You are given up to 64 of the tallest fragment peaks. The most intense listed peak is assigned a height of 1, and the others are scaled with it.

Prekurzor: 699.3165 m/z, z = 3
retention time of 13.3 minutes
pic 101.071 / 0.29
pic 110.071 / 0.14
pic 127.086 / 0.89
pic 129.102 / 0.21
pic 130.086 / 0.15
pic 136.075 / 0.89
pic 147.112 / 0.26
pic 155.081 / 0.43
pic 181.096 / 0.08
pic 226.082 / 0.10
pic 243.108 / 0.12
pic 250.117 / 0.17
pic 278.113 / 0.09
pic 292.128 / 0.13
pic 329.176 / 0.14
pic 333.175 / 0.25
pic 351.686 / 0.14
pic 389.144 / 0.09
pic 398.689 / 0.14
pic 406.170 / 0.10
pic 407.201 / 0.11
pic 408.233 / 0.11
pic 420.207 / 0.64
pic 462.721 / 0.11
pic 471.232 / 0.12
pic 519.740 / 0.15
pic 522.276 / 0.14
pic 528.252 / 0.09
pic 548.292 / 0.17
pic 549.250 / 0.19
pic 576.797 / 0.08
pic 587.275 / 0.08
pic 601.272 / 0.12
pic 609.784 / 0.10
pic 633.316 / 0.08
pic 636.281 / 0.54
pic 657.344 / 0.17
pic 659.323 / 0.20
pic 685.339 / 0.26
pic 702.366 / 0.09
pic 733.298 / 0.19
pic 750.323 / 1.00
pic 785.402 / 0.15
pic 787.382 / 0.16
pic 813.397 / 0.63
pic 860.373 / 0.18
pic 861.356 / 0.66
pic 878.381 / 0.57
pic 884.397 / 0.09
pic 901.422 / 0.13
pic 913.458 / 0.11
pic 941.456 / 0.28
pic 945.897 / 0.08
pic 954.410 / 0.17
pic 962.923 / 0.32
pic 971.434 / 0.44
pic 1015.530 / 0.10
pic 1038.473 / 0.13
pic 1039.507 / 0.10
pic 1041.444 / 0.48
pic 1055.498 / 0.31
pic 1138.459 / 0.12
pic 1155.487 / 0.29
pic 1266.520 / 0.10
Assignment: GPPRNYQQNYQNSESGEK
Confidence in the match: high
Mods: none | Chemical formula: C87H130N28O33 | Theoretical neutral mass: 2094.9355 Da | Bond coverage: 14 of 17 | Source protein: Y-box-binding protein 1 (YBX1, P67809) | Residues: 153-170 | Taxon: Homo sapiens | Measured neutral mass: 2094.928 Da
Peak identities:
750.32 y7
136.08 imm Y
127.09 a2
861.36 y8-NH3
420.21 y4
813.40 b7
878.38 y8
636.28 y6
1041.44 y9
971.43 y16 2+
155.08 b2
962.92 y16-NH3 2+
1055.50 b9
101.07 imm Q
1155.49 y10
941.46 b8
147.11 y1
685.34 b6
333.18 y3
129.10 y1-H2O
659.32 internal-PRNYQ
549.25 y5
733.30 y7-NH3
860.37 y8-H2O
250.12 internal-NY-CO
657.34 a6
787.38 internal-PRNYQQ
785.40 a7
130.09 y1-NH3
519.74 b9-NH3 2+
522.28 b5
398.69 b7-NH3 2+
292.13 internal-YQ
1038.47 b9-NH3
601.27 b10-NH3 2+
471.23 b8 2+
243.11 internal-QN
1138.46 y10-NH3
407.20 b7 2+
913.46 a8
462.72 b8-NH3 2+
408.23 b4
1266.52 y11-NH3
406.17 internal-NYQ
609.78 b10 2+
278.11 internal-NY
528.25 b9 2+

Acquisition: Taxonomy: Homo sapiens. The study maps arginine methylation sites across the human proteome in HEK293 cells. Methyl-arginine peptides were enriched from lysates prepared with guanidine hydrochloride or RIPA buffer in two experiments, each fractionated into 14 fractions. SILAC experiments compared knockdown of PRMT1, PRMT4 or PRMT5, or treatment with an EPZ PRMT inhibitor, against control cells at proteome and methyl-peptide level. Sample details: strain: HEK293; material: cells; extract: total proteome; method: SILAC labelling; fraction: 09. The peptides come from proteins digested with trypsin. The fragmentation method was HCD.